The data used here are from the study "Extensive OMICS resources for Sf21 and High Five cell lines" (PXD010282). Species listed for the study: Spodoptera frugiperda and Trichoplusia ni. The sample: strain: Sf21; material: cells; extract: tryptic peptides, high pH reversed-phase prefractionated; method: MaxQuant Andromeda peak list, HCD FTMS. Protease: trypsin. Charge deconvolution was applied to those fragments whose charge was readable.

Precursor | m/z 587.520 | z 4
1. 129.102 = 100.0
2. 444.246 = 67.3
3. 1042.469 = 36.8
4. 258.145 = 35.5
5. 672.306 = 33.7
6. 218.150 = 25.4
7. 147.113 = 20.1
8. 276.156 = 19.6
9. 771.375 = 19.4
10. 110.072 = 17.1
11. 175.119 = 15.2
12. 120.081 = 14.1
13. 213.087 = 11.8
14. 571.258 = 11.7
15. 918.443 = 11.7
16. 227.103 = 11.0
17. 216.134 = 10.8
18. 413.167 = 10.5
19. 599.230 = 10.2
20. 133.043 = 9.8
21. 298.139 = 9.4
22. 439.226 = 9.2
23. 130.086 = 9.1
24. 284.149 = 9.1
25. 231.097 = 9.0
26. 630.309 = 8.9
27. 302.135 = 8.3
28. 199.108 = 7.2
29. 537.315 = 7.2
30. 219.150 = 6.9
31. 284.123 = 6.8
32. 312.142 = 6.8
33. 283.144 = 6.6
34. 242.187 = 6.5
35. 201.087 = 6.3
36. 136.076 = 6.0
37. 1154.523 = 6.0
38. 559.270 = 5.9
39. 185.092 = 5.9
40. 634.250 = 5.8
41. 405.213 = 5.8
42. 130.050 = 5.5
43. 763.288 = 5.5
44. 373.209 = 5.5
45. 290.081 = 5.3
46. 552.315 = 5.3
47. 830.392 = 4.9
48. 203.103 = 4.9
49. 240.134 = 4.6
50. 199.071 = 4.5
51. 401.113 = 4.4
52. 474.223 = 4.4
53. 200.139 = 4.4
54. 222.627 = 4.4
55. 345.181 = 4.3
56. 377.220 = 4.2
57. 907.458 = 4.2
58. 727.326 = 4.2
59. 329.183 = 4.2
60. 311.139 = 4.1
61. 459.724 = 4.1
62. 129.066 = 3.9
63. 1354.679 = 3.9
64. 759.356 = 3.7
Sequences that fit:
* SKEEC[Carbamidomethyl]ETEALKPDAEADPEAK (99%)
Modifications: carbamidomethylation on C5; Calculated monoisotopic mass: 2346.0533 Da; Share of listed intensity explained: 52%; Bonds covered: 14 of 20; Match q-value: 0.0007
Assignments:
y1-18 129.10
y1-17 130.09
imm C(cam) 133.04
y1 147.11
b2-17 199.11
y2-18 200.14
b2 216.13
y2 218.15
y4^2 222.63
PDA internal 284.12
PEA internal 298.14
TEA internal 302.14
y3-18 329.18
b3 345.18
PDAE internal 413.17
y4 444.25
b4 474.22
y5 559.27
PDAEAD internal 599.23
y6 630.31
b5 634.25
y7 759.36
b6 763.29
y8 830.39
y10 1042.47
y13 1354.68